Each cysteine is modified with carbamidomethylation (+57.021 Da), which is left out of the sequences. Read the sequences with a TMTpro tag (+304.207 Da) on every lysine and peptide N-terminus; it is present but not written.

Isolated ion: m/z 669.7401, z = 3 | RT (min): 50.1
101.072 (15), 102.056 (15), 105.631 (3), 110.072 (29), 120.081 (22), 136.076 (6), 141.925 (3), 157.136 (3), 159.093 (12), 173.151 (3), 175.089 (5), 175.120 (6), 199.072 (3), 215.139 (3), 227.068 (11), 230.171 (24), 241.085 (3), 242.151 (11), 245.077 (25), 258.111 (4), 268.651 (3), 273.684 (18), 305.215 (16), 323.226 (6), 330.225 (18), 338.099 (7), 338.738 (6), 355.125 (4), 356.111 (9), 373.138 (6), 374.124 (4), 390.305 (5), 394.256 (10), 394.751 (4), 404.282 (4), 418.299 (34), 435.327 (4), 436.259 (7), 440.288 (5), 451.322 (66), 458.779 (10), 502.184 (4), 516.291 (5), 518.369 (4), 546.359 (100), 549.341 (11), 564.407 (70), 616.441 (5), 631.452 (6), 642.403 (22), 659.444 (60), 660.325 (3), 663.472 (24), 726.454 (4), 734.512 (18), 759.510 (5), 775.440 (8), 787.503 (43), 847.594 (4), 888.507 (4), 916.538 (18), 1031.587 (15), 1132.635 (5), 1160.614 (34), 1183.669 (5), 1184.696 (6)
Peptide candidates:
  LQLQEDELAVLK 99%
Mass error: +3.8 ppm; Share of listed intensity explained: 65%; Cleavages seen: 10 of 11; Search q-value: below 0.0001; Residues the ladder does not order: D6-E7
Identified fragments: y1 at 451.32; y2 at 564.41; y3 at 663.47; y4 at 734.51; y5 at 847.59; b1 at 418.30; b2 at 546.36; b3 at 659.44; b4 at 787.50; b5 at 916.54; b7 at 1160.61; a1 at 390.31; a2 at 518.37; a3 at 631.45; a4 at 759.51; internal ED-18 at 227.07; internal QL at 242.15; internal ED at 245.08; internal QE at 258.11; internal QED-18 at 355.13; internal QED at 373.14; internal QEDE at 502.18; immonium Q at 101.07; immonium E at 102.06; intact tag at 305.22

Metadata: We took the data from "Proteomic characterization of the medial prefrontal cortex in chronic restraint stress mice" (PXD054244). The sample was obtained from Mus musculus. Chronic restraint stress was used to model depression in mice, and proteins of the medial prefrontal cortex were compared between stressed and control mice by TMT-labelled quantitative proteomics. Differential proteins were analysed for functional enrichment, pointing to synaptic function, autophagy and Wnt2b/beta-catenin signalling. Recorded for this sample: material: medial prefrontal cortex. Protease: trypsin. The mass spectrometer was Orbitrap Fusion Lumos.